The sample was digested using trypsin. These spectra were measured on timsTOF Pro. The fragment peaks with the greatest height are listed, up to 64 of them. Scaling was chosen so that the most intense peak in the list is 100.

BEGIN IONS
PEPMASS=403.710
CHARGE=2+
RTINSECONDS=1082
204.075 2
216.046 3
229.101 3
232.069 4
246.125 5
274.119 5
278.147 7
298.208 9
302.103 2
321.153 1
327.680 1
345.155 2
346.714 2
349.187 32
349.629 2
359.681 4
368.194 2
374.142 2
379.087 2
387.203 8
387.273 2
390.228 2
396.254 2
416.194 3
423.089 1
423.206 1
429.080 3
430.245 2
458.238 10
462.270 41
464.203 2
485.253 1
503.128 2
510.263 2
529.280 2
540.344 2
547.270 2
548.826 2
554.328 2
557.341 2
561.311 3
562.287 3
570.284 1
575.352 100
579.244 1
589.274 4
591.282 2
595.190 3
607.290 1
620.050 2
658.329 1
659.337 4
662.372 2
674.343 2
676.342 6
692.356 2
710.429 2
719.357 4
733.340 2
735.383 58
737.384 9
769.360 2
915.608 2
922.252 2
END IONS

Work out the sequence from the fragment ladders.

The precursor ion (m/z 403.710, charge 2+) has a neutral mass of 805.405 Da.

y ladder, read from the C-terminal end, beginning with water plus a proton (19.018):
y2 278.147: +259.129 = a gap that could be K + M
y3 349.187: +71.040 = A
y4 462.270: +113.083 = L/I
y5 575.352: +113.082 = L/I
y6 735.383: +160.031 = C(+57.02)
Final y -> MH+: 71.03 = A

b series, read from the N-terminus, beginning at a proton (1.007):
b(n) 345.155: +344.148 = residues not identified by this step
b(n) 458.238: +113.083 = L/I
b(n) 529.280: +71.042 = A
Mass difference, last b ion to MH+ minus H2O: 259.12 = a gap that could be K + M

The steps fix AC(cam)LLA<gap 259.129>, where a mass stands for residues that they leave open. I and L are not distinguished.

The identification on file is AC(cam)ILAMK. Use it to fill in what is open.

MK accounts for the 259.129 gap (calc. 259.135).
Calculated mass 805.419 Da; observed 805.405 Da.

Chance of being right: 0.99
Identified fragments: 204.075 is a2 | 246.125 is int C(cam)I-CO | 274.119 is int C(cam)I | 278.147 is y2 | 298.208 is int ILA | 345.155 is b3 | 349.187 is y3 | 359.681 is y6-NH3^2 | 368.194 is y6^2 | 387.203 is int C(cam)IL | 430.245 is a4 | 458.238 is b4 | 462.270 is y4 | 529.280 is b5 | 575.352 is y5 | 735.383 is y6